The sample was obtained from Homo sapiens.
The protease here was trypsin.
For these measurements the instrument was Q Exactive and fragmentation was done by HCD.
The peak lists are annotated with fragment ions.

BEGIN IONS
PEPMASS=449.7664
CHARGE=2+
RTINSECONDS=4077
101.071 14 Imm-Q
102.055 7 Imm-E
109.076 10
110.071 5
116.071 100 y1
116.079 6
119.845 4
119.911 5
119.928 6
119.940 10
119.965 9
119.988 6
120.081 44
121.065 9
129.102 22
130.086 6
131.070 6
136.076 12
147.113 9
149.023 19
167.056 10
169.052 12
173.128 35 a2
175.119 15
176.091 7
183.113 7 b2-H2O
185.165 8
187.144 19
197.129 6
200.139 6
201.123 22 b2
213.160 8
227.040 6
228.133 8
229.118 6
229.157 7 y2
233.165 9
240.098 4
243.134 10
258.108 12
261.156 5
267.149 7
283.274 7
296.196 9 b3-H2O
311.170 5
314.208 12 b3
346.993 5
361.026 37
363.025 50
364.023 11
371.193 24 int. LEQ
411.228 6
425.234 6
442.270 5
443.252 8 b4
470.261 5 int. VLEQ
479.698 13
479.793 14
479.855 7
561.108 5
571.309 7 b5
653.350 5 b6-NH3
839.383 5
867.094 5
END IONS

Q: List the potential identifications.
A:
#1 TVLEQVLP [99%]

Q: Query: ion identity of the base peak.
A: m/z 116.071 is assigned as y1, that is, the last residue (P), charge 1+.